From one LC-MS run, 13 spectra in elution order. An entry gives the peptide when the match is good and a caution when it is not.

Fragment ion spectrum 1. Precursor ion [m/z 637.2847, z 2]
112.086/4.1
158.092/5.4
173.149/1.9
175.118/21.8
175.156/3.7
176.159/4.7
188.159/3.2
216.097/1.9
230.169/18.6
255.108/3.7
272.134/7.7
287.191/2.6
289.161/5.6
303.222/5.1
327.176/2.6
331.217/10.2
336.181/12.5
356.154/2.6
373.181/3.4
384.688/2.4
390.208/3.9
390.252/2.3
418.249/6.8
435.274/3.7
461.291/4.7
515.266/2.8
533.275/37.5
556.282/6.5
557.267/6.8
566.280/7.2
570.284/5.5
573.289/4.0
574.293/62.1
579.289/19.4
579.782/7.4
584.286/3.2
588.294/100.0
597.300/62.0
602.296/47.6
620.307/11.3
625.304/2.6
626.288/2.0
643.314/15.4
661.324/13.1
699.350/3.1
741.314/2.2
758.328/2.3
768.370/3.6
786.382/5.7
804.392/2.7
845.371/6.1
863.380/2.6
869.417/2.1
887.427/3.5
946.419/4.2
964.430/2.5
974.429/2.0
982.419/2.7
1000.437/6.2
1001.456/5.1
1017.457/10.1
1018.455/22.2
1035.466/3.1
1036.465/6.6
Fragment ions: {"112.086": "imm R-NH3", "158.092": "y1-NH3+", "175.118": "y1+", "216.097": "TN internal", "230.169": "tag ion", "272.134": "y2-NH3+", "289.161": "y2+", "303.222": "a1+", "331.217": "b1+", "373.181": "y3-NH3+", "390.208": "y3+", "390.252": "a2+", "418.249": "b2+", "515.266": "b3-H2O+", "533.275": "b3+", "556.282": "y5-H2O+", "557.267": "y5-NH3+", "574.293": "y5+", "588.294": "parent-H3PO4++", "602.296": "b4-H3PO4+", "643.314": "y6-H3PO4+", "699.350": "b5-H3PO4+", "786.382": "b6-H3PO4+", "845.371": "y8-H3PO4+", "887.427": "b7-H3PO4+"}
What it could be: {"[+229.1629]-TSDS[+79.9663]PSTNR": "98%"}
Formula: C44[13C]4H82N14[15N]O23P
Error: -0.1 ppm
Intensity explained: 60%
Bond coverage: 7 of 8
Measured neutral mass: 1272.555 Da
Order not shown by the fragments: P5-S6

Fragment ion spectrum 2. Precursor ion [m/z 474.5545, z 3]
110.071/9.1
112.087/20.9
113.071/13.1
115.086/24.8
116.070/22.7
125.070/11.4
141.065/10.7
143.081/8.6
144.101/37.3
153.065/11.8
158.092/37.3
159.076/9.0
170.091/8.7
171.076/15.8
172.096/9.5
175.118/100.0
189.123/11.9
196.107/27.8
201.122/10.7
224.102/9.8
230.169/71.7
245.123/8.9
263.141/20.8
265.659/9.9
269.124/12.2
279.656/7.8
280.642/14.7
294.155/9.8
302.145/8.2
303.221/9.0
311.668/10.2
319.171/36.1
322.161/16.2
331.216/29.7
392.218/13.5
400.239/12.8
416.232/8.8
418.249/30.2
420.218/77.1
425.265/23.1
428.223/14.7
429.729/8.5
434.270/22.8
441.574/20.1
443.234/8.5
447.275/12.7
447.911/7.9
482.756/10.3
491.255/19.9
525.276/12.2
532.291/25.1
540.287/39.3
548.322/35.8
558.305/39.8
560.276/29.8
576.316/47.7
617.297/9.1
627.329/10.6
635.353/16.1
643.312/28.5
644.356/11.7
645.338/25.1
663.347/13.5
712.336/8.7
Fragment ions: {"112.087": "imm R-NH3", "141.065": "GT-H2O internal", "158.092": "y1-NH3+", "159.076": "GT internal", "175.118": "y1+", "230.169": "tag ion", "245.123": "y2-NH3+", "280.642": "y6-H3PO4++", "302.145": "y3-NH3+", "303.221": "a1+", "319.171": "y3+", "331.216": "b1+", "400.239": "b2-H2O+", "418.249": "b2+", "420.218": "y4+", "447.275": "a3+", "491.255": "y5+", "548.322": "a4+", "558.305": "b4-H2O+", "560.276": "y6-H3PO4+", "576.316": "b4+", "635.353": "a5+", "645.338": "b5-H2O+", "663.347": "b5+"}
What it could be: {"[+229.1629]-TSGTSTS[+79.9663]ATGSR": "98%"}
Formula: C49[13C]4H94N16[15N]O26P
Error: +1.3 ppm
Intensity explained: 54%
Bond coverage: 8 of 11
Measured neutral mass: 1420.642 Da
Order not shown by the fragments: G3-T4, T6-S7, G10-S11

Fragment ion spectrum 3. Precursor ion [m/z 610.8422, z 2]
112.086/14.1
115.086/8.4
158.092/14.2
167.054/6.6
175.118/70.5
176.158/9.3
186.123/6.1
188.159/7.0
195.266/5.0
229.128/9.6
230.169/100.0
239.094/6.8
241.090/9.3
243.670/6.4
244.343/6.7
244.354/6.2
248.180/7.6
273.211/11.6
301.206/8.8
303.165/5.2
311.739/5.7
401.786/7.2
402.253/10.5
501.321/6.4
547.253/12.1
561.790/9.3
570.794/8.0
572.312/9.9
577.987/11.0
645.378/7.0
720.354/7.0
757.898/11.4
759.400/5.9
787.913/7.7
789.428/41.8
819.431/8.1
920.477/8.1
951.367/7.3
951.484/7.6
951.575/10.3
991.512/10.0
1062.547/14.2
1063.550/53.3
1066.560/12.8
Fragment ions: {"112.086": "imm R-NH3", "158.092": "y1-NH3+", "175.118": "y1+", "229.128": "y2-NH3+", "230.169": "tag ion", "273.211": "a1+", "301.206": "b1+", "402.253": "b2+", "501.321": "b3+", "645.378": "b5+", "720.354": "y8+", "789.428": "b7+", "819.431": "y9+", "920.477": "y10+"}
What it could be: {"[+229.1629]-ATVSGSGVSAR": "99%"}
Formula: C47[13C]4H90N15[15N]O18
Error: -2.1 ppm
Intensity explained: 52%
Bond coverage: 6 of 10
Measured neutral mass: 1219.670 Da
Order not shown by the fragments: S4-G5, S6-G7, V8-A10

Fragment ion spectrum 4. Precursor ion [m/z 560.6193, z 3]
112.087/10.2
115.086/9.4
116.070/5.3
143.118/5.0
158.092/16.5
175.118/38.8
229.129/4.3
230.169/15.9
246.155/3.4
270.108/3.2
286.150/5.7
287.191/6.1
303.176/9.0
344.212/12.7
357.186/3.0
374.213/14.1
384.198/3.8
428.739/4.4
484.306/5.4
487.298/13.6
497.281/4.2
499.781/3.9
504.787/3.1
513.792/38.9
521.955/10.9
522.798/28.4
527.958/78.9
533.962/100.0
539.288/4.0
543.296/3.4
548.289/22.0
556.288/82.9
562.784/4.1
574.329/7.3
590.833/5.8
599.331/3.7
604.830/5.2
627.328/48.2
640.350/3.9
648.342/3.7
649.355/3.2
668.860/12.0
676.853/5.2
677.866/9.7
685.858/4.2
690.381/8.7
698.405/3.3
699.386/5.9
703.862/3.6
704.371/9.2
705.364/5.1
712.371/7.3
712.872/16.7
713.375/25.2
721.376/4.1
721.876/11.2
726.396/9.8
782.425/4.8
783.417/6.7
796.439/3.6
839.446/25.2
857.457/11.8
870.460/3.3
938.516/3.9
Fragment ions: {"112.087": "imm R-NH3", "158.092": "y1-NH3+", "175.118": "y1+", "229.129": "y2-NH3+", "230.169": "tag ion", "246.155": "y2+", "270.108": "GPD internal", "286.150": "y3-NH3+", "287.191": "b1+", "303.176": "y3+", "344.212": "b2+", "357.186": "y4-NH3+", "374.213": "y4+", "428.739": "y9-H3PO4++", "487.298": "y5+", "513.792": "y11-H3PO4++", "527.958": "parent-H3PO4+++", "548.289": "b10-H3PO4++", "556.288": "b4+", "562.784": "y11++", "574.329": "y6+", "599.331": "a5+", "604.830": "b11-H3PO4++", "627.328": "b5+", "640.350": "b12-H3PO4++", "648.342": "y14-H3PO4++", "668.860": "b13-H3PO4++", "698.405": "a6+", "726.396": "b6+", "783.417": "b7+"}
What it could be: {"[+229.1629]-GGPDAVGS[+79.9663]RSIAGAR": "70%", "[+229.1629]-GGPDAVGSRS[+79.9663]IAGAR": "30%"}
Localization is not certain.
Measured neutral mass: 1678.836 Da

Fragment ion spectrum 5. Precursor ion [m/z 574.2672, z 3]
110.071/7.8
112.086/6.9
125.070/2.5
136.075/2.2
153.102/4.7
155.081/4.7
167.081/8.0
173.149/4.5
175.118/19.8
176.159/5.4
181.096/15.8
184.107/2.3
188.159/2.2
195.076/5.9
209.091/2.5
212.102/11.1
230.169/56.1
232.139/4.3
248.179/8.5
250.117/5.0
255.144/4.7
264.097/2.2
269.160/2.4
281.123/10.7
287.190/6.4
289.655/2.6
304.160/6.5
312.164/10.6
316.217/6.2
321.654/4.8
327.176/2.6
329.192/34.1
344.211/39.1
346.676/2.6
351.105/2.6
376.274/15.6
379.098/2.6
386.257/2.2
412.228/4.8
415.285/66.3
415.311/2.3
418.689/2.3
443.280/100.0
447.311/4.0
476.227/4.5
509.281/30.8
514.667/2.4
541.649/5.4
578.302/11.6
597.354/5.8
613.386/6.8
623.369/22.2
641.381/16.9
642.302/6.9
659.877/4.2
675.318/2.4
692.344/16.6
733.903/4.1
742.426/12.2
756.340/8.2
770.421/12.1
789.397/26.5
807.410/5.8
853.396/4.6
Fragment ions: {"112.086": "imm R-NH3", "155.081": "PG internal", "175.118": "y1+", "184.107": "PN-CO internal", "212.102": "PN internal", "230.169": "tag ion", "232.139": "y2+", "287.190": "b1+", "312.164": "y3-NH3+", "316.217": "a2+", "321.654": "y6-H3PO4++", "329.192": "y3+", "344.211": "b2+", "379.098": "PNS[+79.9663] internal", "412.228": "y4-CH4SO+", "415.285": "a3+", "443.280": "b3+", "476.227": "y4+", "509.281": "y5-CH4SO+", "613.386": "a5+", "623.369": "b5-H2O+", "641.381": "b5+", "642.302": "y6-H3PO4+", "742.426": "a6+", "756.340": "y7-H3PO4+", "770.421": "b6+", "853.396": "y8-H3PO4+"}
What it could be: {"[+229.1629]-GGVPTEPNS[+79.9663]PM[+15.9949]PGR": "99%"}
Formula: C66[13C]4H115N19[15N]O26PS
Error: -3.3 ppm
Intensity explained: 69%
Bond coverage: 9 of 13
Measured neutral mass: 1719.780 Da
Order not shown by the fragments: P4-T5, P7-P10

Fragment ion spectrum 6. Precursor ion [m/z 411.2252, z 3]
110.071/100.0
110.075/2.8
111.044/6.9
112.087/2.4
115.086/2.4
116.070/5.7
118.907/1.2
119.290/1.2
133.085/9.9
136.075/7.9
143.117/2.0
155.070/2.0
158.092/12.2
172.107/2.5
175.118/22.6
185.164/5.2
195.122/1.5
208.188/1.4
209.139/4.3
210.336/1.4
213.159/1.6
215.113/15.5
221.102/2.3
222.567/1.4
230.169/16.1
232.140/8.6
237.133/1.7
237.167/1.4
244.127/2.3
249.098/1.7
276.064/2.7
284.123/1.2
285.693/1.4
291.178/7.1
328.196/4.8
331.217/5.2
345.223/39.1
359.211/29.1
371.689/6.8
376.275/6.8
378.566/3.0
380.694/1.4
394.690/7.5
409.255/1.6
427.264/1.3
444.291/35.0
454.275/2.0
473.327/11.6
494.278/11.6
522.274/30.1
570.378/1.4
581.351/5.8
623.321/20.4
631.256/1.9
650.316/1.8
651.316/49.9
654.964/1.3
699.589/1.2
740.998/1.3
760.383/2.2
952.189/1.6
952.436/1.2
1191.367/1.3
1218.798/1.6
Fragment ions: {"110.071": "imm H", "112.087": "imm R-NH3", "136.075": "imm Y", "158.092": "y1-NH3+", "175.118": "y1+", "185.164": "VL-CO internal", "209.139": "HV-CO internal", "213.159": "VL internal", "215.113": "y2-NH3+", "230.169": "tag ion", "232.140": "y2+", "237.133": "HV internal", "291.178": "y5++", "328.196": "y3-NH3+", "331.217": "a1+", "345.223": "y3+", "359.211": "b1+", "394.690": "b4++", "427.264": "y4-NH3+", "444.291": "y4+", "494.278": "a2+", "522.274": "b2+", "581.351": "y5+", "623.321": "a3+", "651.316": "b3+"}
What it could be: {"[+229.1629]-EYEHVLGR": "99%"}
Formula: C52[13C]4H87N14[15N]O16
Error: -1.8 ppm
Intensity explained: 81%
Bond coverage: 7 of 7
Measured neutral mass: 1230.654 Da
Order not shown by the fragments: none

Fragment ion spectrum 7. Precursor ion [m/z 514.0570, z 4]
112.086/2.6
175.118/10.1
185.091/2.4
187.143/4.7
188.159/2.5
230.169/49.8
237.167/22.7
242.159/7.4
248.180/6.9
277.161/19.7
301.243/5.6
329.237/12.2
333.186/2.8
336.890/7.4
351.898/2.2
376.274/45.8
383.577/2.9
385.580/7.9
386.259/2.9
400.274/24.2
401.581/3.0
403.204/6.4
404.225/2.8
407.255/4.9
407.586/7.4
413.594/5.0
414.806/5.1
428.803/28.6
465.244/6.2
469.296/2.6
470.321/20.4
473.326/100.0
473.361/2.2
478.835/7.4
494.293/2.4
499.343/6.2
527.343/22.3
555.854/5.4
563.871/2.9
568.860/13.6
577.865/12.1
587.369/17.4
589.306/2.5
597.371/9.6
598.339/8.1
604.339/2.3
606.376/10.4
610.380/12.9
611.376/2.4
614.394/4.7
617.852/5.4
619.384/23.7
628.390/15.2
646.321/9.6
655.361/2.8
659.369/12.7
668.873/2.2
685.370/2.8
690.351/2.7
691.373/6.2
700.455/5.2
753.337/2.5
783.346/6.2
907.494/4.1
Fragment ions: {"230.169": "tag ion", "237.167": "y2++", "301.243": "a1+", "329.237": "b1+", "376.274": "y1+", "400.274": "b2+", "428.803": "b4++", "470.321": "b5-H3PO4++", "473.326": "y2+", "499.343": "b3+", "527.343": "b6-H3PO4++", "577.865": "b7-H3PO4++", "587.369": "y3+", "617.852": "b7-H2O++", "628.390": "b8-H3PO4++", "700.455": "y4+"}
What it could be: {"[+229.1629]-VAVK[+229.1629]T[+79.9663]NTTLNPK[+229.1629]": "95%"}
Formula: C80[13C]12H161N19[15N]3O27P
Error: +1.8 ppm
Intensity explained: 58%
Bond coverage: 8 of 11
Measured neutral mass: 2052.199 Da
Order not shown by the fragments: T5-T8

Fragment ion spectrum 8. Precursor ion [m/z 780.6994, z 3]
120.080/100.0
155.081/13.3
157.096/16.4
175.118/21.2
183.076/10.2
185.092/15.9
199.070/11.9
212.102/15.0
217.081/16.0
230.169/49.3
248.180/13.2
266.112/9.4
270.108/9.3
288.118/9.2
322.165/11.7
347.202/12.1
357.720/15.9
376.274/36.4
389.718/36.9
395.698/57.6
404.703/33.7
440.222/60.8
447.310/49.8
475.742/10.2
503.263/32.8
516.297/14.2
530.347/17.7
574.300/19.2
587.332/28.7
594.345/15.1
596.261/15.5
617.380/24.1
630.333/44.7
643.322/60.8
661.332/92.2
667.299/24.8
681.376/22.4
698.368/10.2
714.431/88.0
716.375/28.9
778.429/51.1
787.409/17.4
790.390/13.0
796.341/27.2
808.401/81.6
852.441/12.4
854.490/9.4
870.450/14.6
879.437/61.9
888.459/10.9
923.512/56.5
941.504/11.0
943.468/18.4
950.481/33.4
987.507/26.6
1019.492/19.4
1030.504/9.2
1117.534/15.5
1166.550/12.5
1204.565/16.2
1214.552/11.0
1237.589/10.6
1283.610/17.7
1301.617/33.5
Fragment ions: {"120.080": "imm F", "157.096": "PS-CO internal", "185.092": "PS internal", "199.070": "SE-H2O internal", "217.081": "SE internal", "230.169": "tag ion", "270.108": "ASE-H2O internal", "288.118": "ASE internal", "357.720": "y5-CH4SO++", "376.274": "y1+", "389.718": "y5++", "447.310": "y2+", "503.263": "b3+", "530.347": "y3-CH4SO+", "574.300": "b4+", "594.345": "y3+", "617.380": "y4-CH4SO+", "643.322": "b5-H2O+", "661.332": "b5+", "681.376": "y4+", "714.431": "y5-CH4SO+", "778.429": "y5+", "790.390": "b6-H2O+", "808.401": "b6+", "879.437": "b7+", "950.481": "b8+", "1019.492": "b9-H2O+", "1166.550": "b10+", "1237.589": "b11+"}
What it could be: {"[+229.1629]-ASDASFAASEASS[+79.9663]APSM[+15.9949]AK[+229.1629]": "55%", "[+229.1629]-ASDASFAASEAS[+79.9663]SAPSM[+15.9949]AK[+229.1629]": "40%"}
Localization is not certain.
Measured neutral mass: 2339.076 Da

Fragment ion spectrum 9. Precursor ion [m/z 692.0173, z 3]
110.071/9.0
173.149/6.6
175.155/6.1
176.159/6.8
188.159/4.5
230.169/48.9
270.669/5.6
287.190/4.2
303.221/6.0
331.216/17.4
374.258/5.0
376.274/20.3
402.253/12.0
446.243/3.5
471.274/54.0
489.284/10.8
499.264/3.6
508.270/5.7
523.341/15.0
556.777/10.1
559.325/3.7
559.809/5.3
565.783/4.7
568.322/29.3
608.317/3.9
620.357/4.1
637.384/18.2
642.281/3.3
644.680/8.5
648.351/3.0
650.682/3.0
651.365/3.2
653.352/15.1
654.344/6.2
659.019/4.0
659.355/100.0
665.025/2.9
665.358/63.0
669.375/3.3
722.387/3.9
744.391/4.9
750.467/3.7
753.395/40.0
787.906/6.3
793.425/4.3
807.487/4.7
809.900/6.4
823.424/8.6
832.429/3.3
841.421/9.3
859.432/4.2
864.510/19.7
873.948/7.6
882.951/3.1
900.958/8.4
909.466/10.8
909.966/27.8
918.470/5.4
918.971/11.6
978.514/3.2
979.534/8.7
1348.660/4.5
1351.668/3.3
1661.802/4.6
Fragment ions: {"230.169": "tag ion", "303.221": "a1+", "331.216": "b1+", "374.258": "a2+", "376.274": "y1+", "402.253": "b2+", "471.274": "b3-H3PO4+", "499.264": "b8-H3PO4++", "523.341": "y2+", "556.777": "b9-H3PO4++", "559.809": "y8-NH3++", "568.322": "y8++", "620.357": "y3-NH3+", "637.384": "y3+", "642.281": "PTGDRD internal", "654.344": "y10++", "659.355": "parent-H3PO4+++", "669.375": "b5-H3PO4+", "744.391": "y12-H2O++", "750.467": "y4+", "753.395": "y12++", "787.906": "y13-H3PO4++", "807.487": "y5+", "823.424": "y14-H3PO4++", "841.421": "b7-H3PO4+", "864.510": "y6+", "979.534": "y7+"}
What it could be: {"[+229.1629]-TAS[+79.9663]PTGDRDGGLNFK[+229.1629]": "65%", "[+229.1629]-TASPT[+79.9663]GDRDGGLNFK[+229.1629]": "35%"}
Localization is not certain.
Measured neutral mass: 2073.030 Da

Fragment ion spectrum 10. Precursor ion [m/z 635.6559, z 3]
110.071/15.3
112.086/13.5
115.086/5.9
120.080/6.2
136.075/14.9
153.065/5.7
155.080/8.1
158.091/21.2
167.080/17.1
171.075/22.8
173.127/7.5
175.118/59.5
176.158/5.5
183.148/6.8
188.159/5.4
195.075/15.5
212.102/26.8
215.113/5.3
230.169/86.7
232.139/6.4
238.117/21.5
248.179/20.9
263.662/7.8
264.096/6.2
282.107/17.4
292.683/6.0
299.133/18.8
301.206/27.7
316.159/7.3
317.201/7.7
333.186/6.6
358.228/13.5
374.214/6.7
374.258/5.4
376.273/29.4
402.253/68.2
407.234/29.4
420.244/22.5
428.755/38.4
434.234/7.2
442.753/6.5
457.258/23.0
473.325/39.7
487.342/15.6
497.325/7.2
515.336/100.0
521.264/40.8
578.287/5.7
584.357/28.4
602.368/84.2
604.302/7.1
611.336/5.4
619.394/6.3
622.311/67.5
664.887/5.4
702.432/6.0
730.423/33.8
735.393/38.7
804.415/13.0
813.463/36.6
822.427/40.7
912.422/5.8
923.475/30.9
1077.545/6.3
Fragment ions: {"112.086": "imm R-NH3", "158.091": "y1-NH3+", "175.118": "y1+", "215.113": "y2-NH3+", "230.169": "tag ion", "232.139": "y2+", "301.206": "b1+", "316.159": "y3-NH3+", "333.186": "y3+", "374.258": "a2+", "402.253": "b2+", "434.234": "y4+", "487.342": "a3+", "497.325": "b3-H2O+", "515.336": "b3+", "521.264": "y5+", "584.357": "b4-H2O+", "602.368": "b4+", "604.302": "y6-H2O+", "622.311": "y6+", "702.432": "a5+", "730.423": "b5+", "735.393": "y7+", "804.415": "y8-H2O+", "813.463": "b6-H3PO4+", "822.427": "y8+", "923.475": "y9+", "1077.545": "y11-H3PO4+"}
What it could be: {"[+229.1629]-ATLSQT[+79.9663]ATSLTSTTGR": "99%"}
Formula: C72[13C]4H135N21[15N]O32P
Error: +0.2 ppm
Intensity explained: 63%
Bond coverage: 14 of 15
Measured neutral mass: 1903.946 Da
Order not shown by the fragments: T6-A7

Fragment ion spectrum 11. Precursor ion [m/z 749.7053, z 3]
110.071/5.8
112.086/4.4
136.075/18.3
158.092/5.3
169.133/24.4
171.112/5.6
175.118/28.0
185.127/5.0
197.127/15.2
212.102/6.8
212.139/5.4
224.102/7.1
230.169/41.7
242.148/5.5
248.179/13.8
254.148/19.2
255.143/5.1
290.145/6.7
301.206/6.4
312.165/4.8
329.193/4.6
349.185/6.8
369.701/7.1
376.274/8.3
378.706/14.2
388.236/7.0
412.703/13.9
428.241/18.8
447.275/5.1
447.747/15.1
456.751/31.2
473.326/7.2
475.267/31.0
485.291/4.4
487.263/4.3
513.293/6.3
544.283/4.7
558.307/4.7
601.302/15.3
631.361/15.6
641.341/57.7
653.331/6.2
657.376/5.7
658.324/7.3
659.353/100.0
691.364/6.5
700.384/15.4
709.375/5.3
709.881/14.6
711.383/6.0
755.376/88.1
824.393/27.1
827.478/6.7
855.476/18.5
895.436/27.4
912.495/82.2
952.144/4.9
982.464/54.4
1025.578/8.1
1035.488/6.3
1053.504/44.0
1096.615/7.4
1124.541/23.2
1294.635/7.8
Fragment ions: {"112.086": "imm R-NH3", "158.092": "y1-NH3+", "169.133": "PV-CO internal", "171.112": "GL internal", "175.118": "y1+", "185.127": "LA internal", "197.127": "PV internal", "212.102": "PGG internal", "230.169": "tag ion", "242.148": "GLA internal", "254.148": "PVG internal", "255.143": "y2-NH3+", "301.206": "b1+", "312.165": "y3-NH3+", "329.193": "y3+", "388.236": "b2+", "412.703": "y10-H3PO4++", "447.275": "a3+", "475.267": "b3+", "487.263": "y5+", "544.283": "y6+", "601.302": "y7+", "631.361": "a5+", "641.341": "b5-H2O+", "658.324": "y8+", "659.353": "b5+", "755.376": "y9+", "824.393": "y10-H3PO4+", "827.478": "a7+", "855.476": "b7+", "895.436": "y11-H3PO4+", "912.495": "b8+", "982.464": "y12-H3PO4+", "1025.578": "b9+", "1053.504": "y13-H3PO4+", "1096.615": "b10+", "1124.541": "y14-H3PO4+", "1294.635": "y16-H3PO4+"}
What it could be: {"[+229.1629]-ASSPSPVGLAASAS[+79.9663]PGGGSAGPR": "99%"}
Formula: C88[13C]4H153N27[15N]O35P
Error: +2.0 ppm
Intensity explained: 77%
Bond coverage: 15 of 22
Measured neutral mass: 2246.094 Da
Order not shown by the fragments: P4-S5, P6-V7, A11-S14, S19-A20, G21-P22

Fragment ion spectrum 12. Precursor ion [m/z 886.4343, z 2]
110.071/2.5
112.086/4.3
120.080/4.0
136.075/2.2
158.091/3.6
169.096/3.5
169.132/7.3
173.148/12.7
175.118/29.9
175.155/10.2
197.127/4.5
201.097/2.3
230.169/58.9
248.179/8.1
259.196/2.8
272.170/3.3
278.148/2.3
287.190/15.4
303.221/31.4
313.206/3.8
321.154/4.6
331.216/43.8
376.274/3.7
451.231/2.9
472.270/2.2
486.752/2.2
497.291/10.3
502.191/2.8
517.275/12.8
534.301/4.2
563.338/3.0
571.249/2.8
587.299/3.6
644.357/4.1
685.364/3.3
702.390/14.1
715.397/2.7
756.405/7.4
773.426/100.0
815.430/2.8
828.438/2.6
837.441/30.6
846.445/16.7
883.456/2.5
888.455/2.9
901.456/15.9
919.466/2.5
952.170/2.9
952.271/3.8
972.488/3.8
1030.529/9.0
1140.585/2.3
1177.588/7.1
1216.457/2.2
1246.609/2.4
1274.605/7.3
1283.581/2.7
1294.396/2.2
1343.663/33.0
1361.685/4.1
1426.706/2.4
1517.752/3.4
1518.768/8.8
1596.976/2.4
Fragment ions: {"112.086": "imm R-NH3", "120.080": "imm F", "136.075": "imm Y", "158.091": "y1-NH3+", "169.096": "AP internal", "169.132": "PV-CO internal", "175.118": "y1+", "197.127": "PV internal", "230.169": "tag ion", "303.221": "a1+", "321.154": "y2-NH3+", "331.216": "b1+", "497.291": "b3-H3PO4+", "517.275": "y4-NH3+", "534.301": "y4+", "644.357": "b4-H3PO4+", "685.364": "y6-NH3+", "702.390": "y6+", "715.397": "b5-H3PO4+", "756.405": "y7-NH3+", "773.426": "y7+", "837.441": "parent-H3PO4++", "888.455": "y8+", "901.456": "b7-H3PO4+", "972.488": "b8-H3PO4+", "1030.529": "y10+", "1140.585": "b10-H3PO4+", "1177.588": "y11+", "1246.609": "y12-H3PO4+", "1343.663": "y13-H3PO4+"}
What it could be: {"[+229.1629]-TPS[+79.9663]FAADAPAPVYR": "90%", "[+229.1629]-T[+79.9663]PSFAADAPAPVYR": "10%"}
Localization is not certain.
Formula: C75[13C]4H120N18[15N]O25P
Error: -0.3 ppm
Intensity explained: 75%
Bond coverage: 8 of 13
Measured neutral mass: 1770.854 Da
Order not shown by the fragments: P2-S3, P9-A10, P11-Y13

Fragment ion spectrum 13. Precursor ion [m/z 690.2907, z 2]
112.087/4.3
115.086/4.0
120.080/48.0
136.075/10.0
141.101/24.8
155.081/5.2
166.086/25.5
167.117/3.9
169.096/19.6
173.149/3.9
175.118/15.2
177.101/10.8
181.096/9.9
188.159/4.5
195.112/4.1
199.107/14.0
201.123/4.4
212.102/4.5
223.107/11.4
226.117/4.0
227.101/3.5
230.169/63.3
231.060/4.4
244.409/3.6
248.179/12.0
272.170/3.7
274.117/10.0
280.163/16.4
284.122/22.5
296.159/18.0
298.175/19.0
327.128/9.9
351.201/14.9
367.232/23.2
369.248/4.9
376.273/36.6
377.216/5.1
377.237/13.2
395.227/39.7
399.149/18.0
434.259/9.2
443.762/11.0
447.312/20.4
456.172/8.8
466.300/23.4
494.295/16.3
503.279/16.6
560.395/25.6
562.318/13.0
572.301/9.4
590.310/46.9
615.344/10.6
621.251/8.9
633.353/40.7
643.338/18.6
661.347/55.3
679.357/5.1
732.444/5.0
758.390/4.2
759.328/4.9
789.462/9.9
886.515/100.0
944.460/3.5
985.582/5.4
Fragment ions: {"120.080": "imm F", "166.086": "y1+", "223.107": "y2+", "230.169": "tag ion", "284.122": "PAD internal", "377.237": "b1+", "399.149": "PADD internal", "434.259": "b2+", "456.172": "PADDG internal", "503.279": "b3-H3PO4+", "590.310": "b4-H3PO4+", "621.251": "y6+", "661.347": "b5-H3PO4+", "759.328": "b5+", "944.460": "b8-H3PO4+"}
What it could be: {"[+229.1629]-FGS[+79.9663]SAPADDGF": "85%", "[+229.1629]-FGSS[+79.9663]APADDGF": "15%"}
Localization is not certain.
Formula: C55[13C]4H84N12[15N]O23P
Error: +1.7 ppm
Intensity explained: 34%
Bond coverage: 5 of 10
Measured neutral mass: 1378.567 Da
Order not shown by the fragments: S3-A5, P6-D9

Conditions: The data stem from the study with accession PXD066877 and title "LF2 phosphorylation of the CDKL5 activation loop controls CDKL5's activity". The sample is from Chlamydomonas reinhardtii. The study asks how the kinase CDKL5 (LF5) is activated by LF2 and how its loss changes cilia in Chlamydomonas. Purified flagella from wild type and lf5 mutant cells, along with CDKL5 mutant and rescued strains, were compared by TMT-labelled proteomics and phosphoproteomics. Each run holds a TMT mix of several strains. Recorded for this sample: method: TMT 6-plex, Q Exactive Plus. The digesting enzyme was trypsin. The peptide ions were fragmented by HCD.